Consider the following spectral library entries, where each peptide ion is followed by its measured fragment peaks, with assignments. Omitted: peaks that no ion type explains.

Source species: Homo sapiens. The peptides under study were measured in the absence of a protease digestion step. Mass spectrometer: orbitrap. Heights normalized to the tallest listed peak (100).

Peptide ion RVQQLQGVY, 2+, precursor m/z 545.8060
(84.044, 7) imm Q-NH3|(86.097, 47) imm L/I|(101.071, 14) imm Q|(112.087, 2) imm R-NH3|(129.103, 35) int GV-CO|(136.076, 46) imm Y|
(157.097, 7) int GV|(182.082, 64) y1|(186.088, 3) int QG|(242.150, 3) int QL|(256.178, 2) b2|(256.651, 2) b4^2|
(281.150, 5) y2|(285.156, 3) int QGV|(384.235, 6) b3|(512.294, 26) b4|(597.383, 9) a5|(625.381, 26) b5|
(725.439, 8) a6|(753.439, 29) b6|(793.432, 6) b7-NH3|(810.458, 100) b7|(881.532, 21) a8|(909.528, 20) b8
How sure: confident

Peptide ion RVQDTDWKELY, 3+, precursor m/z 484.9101
(101.071, 6) imm Q|(102.056, 5) imm E|(120.081, 5) b2-NH3^2|(136.076, 100) imm Y|(159.092, 36) imm W|(182.082, 82) y1|
(189.087, 5) int DT-CO|(199.072, 8) int DT-H2O|(217.082, 4) int DT|(228.183, 13) a2|(239.151, 3) b2-NH3|(256.177, 31) b2|
(315.182, 7) int WK|(356.240, 4) a3|(371.229, 7) int KEL|(384.236, 35) b3|(444.224, 13) int WKE|(482.236, 9) b4-NH3|
(499.263, 75) b4|(552.303, 14) y4|(557.308, 9) int WKEL|(559.251, 8) int DWKE|(582.300, 6) b5-H2O|(600.307, 9) b5|
(697.323, 7) b6-H2O|(698.312, 7) b6-NH3|(715.339, 81) b6|(738.378, 4) y5|(883.411, 4) b7-H2O|(884.399, 3) b7-NH3|
(901.412, 25) b7|(1140.542, 16) b9-H2O|(1158.552, 15) b9
How sure: confident